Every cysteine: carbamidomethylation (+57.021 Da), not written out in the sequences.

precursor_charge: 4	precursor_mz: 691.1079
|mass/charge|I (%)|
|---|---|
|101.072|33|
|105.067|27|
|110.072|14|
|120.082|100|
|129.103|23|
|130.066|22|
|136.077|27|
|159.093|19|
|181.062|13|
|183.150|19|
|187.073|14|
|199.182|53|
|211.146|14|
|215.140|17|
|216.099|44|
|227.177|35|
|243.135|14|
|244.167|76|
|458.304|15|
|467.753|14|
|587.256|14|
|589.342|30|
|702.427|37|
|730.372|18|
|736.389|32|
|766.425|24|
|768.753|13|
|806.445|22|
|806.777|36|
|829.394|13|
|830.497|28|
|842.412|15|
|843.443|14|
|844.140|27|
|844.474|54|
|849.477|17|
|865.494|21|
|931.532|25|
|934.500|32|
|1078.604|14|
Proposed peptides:
1. SQQGWLEIDKSPEGQFTQLMTLPK, good, 90%
Modified residues: none; Chemical formula: C123H193N31O39S; Calculated monoisotopic mass: 2760.3793 Da; Source protein: Phosphatidate cytidylyltransferase, mitochondrial (TAMM41, Q96BW9); Taxon: Homo sapiens; Observed mass: 2760.402 Da
Annotation:
101.07 immonium Q
120.08 immonium F
129.10 y1-H2O
159.09 immonium W
183.15 LP-CO internal
187.07 EG internal
211.15 LP internal
215.14 TL internal
216.10 b2
243.14 LE internal
244.17 y2
458.30 y4
587.26 b5
589.34 y5
702.43 y6
736.39 y13-H2O(2+)
829.39 b7
830.50 y7
842.41 b15(2+)
931.53 y8
1078.60 y9

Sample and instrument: Sample source (organism): Homo sapiens. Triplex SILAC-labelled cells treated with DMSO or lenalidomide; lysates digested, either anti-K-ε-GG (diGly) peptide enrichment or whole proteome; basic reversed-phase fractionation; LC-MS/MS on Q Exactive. Experimental condition: extract: whole proteome; method: triplex SILAC (light/medium/heavy), basic reversed-phase fractionation, Q Exactive; silac mix: light DMSO, medium lenalidomide 1 uM, heavy lenalidomide 10 uM; fraction: 20. Protein cleavage by trypsin. The data were collected using HCD fragmentation.